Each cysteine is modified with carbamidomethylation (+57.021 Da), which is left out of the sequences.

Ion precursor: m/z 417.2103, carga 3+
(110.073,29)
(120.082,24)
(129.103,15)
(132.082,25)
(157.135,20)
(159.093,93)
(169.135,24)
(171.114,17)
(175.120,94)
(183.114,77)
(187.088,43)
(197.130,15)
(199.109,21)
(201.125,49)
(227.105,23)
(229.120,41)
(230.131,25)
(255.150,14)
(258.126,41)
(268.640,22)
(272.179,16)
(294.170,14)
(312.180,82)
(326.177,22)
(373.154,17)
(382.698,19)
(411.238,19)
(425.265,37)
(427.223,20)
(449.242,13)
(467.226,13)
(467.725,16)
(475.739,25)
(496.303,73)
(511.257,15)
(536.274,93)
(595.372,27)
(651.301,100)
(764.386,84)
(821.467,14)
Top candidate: LDAWLDSHHR
Reliability: 0.99
Elemental formula: C55H80N18O16
Calculated mass: 1248.6000 Da
Error: +7.3 ppm
Intensity explained: 61%
Cleavages seen: 8 of 9
Taxon: Homo sapiens
Stretches of unproven order: L1-D2
Peaks accounted for:
immonium H: 110.073
immonium W: 159.093
y1: 175.120
a2: 201.125
b2: 229.120
int(AW-CO): 230.131
int(AW): 258.126
y4^2: 268.640
y2-H2O: 294.170
y2: 312.180
int(DAW): 373.154
y6^2: 382.698
y3: 449.242
y7-NH3^2: 467.226
y7^2: 475.739
y8^2: 511.257
y4: 536.274
y5: 651.301
y6: 764.386

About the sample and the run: The sample is from Homo sapiens. For these spectra the fragmentation method was HCD.